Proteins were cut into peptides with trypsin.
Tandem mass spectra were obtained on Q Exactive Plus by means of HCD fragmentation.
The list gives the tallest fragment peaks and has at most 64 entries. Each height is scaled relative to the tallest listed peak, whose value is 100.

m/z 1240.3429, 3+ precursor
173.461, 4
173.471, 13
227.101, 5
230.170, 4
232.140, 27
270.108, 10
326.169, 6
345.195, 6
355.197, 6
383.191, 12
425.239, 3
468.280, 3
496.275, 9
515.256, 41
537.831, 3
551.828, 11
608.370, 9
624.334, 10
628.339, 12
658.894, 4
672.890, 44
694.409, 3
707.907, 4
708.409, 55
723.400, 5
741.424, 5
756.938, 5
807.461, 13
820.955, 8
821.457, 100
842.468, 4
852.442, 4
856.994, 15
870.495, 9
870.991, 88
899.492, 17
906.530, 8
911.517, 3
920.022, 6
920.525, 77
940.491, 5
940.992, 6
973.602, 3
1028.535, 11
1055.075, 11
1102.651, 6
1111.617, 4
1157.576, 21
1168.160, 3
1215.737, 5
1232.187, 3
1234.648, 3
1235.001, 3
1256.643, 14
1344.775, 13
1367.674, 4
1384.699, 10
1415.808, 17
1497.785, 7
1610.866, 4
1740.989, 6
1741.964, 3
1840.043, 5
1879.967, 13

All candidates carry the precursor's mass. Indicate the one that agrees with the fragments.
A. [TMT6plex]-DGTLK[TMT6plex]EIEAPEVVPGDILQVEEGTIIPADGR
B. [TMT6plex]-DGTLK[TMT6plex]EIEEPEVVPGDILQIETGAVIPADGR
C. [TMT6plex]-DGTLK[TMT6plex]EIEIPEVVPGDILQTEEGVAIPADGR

A
The b and y ion matches total 34 for A, 11 for B and 12 for C.

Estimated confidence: confident, 99%
Assignments: 821.457 -> b11²⁺, 870.991 -> b12²⁺, 920.525 -> b13²⁺, 708.409 -> b9²⁺, 672.890 -> b8²⁺, 515.256 -> y5, 232.140 -> y2, 1157.576 -> y11, 899.492 -> y9, 1415.808 -> b9, 1256.643 -> y12, 1879.967 -> y18, 1344.775 -> b8, 383.191 -> int(PGDI), 628.339 -> y6, 551.828 -> b6²⁺, 1028.535 -> y10, 1055.075 -> b16²⁺, 270.108 -> int(PGD), 624.334 -> int(PGDILQ), 1384.699 -> y13, 608.370 -> b7²⁺, 496.275 -> int(PGDIL), 1497.785 -> y14, 326.169 -> int(PEV), 940.992 -> y18²⁺ 13C, 345.195 -> b1, 1102.651 -> b6, 1740.989 -> b12, 1840.043 -> b13, 227.101 -> int(PE), 756.938 -> b10²⁺, 1215.737 -> b7, 940.491 -> y18²⁺, 741.424 -> y7, 1367.674 -> y13-NH3, 842.468 -> y8, 1610.866 -> y15, 230.170 -> cleaved tag, 1111.617 -> b17²⁺, 1232.187 -> b19²⁺, 425.239 -> int(PEVV), 911.517 -> b13-H2O²⁺, 973.602 -> b5, 1168.160 -> b18²⁺